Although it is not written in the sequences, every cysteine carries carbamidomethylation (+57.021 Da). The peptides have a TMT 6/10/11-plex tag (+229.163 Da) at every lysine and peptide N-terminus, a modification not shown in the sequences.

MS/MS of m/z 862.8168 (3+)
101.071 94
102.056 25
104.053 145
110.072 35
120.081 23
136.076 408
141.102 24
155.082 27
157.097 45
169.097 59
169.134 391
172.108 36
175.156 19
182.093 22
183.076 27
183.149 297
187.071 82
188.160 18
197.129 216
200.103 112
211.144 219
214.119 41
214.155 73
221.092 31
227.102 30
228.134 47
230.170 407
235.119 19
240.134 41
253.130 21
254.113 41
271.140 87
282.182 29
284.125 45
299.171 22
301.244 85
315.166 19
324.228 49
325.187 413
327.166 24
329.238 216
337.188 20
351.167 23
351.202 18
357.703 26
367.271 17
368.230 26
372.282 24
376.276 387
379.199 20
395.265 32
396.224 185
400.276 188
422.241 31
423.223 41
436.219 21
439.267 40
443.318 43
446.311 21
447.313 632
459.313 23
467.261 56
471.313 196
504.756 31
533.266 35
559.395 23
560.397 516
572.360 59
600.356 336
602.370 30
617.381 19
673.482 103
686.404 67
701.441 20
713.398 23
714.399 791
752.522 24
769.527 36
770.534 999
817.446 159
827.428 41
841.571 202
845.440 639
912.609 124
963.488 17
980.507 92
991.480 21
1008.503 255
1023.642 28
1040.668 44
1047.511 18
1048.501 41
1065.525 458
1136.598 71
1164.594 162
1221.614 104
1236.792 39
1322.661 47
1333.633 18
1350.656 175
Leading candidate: VAAENMYGVGEPVQAAPIIAK (confidence 0.99)
Elemental formula: C111[13C]8H194N26[15N]2O33S; Error: -0.3 ppm; Source protein: Titin (Ttn, A2ASS6); Residues: 15646-15666; Organism: Mus musculus; Neutral mass: 2585.429 Da
Ions assigned:
376.276  y1
447.313  y2
560.397  y3
673.482  y4
770.534  y5
841.571  y6
912.609  y7
1040.668  y8
1236.792  y10
329.238  b1
400.276  b2
471.313  b3
600.356  b4
714.399  b5
845.440  b6
1008.503  b7
1065.525  b8
1164.594  b9
1221.614  b10
1350.656  b11
1023.642  y8-NH3
827.428  b6-H2O
991.480  b7-NH3
1047.511  b8-H2O
1048.501  b8-NH3
1333.633  b11-NH3
301.244  a1
372.282  a2
443.318  a3
572.360  a4
686.404  a5
817.446  a6
980.507  a7
1136.598  a9
1322.661  a11
141.102  int. AP-CO
157.097  int. GV
169.097  int. AP
169.134  int. PV-CO
172.108  int. QA-CO
183.149  int. PI-CO
187.071  int. GE
197.129  int. PV
200.103  int. QA
211.144  int. PI
214.119  int. GVG
221.092  int. YG
227.102  int. EP
228.134  int. VQ
240.134  int. AAP
271.140  int. QAA
282.182  int. API
284.125  int. GEP
299.171  int. VQA
324.228  int. PII
325.187  int. PVQ
395.265  int. APII
396.224  int. PVQA
467.261  int. PVQAA
101.071  immonium Q
102.056  immonium E
104.053  immonium M
136.076  immonium Y
230.170  intact tag

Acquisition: Source species: Mus musculus. Conditions of this sample: material: skeletal muscle. Digest: trypsin. Measurements were performed with Q Exactive HF as the instrument.